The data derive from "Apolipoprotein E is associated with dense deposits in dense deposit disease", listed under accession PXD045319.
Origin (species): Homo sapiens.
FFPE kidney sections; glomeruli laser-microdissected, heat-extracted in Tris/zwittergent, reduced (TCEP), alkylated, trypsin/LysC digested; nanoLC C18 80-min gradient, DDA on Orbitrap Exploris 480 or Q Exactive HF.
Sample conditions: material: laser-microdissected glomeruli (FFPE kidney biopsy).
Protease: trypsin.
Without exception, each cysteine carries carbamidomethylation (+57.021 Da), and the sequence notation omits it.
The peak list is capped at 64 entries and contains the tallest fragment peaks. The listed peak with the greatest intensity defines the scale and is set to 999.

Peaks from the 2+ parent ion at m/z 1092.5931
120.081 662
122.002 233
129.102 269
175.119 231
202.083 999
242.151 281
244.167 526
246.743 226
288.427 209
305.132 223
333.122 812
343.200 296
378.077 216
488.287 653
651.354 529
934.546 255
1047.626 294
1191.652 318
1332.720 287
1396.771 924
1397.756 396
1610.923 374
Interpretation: SNMIQTIFTTIGLLYPFPK
Chance of being right: 99%
Mods: none
Chemical formula: C104H162N22O27S
Theoretical neutral mass: 2183.1700 Da
Precursor neutral mass: 2183.172 Da
Order taken from the database: S1-N2, I4-Q5, T6-I7, F8-T10, G12-L14, P16-F17, P18-K19
Peak assignments: F immonium = 120.081, y1-18 = 129.102, b2 = 202.083, IQ internal = 242.151, y2 = 244.167, a3 = 305.132, b3 = 333.122, IQT internal = 343.200, y4 = 488.287, y5 = 651.354, y8 = 934.546, y9 = 1047.626, y12 = 1396.771, y14 = 1610.923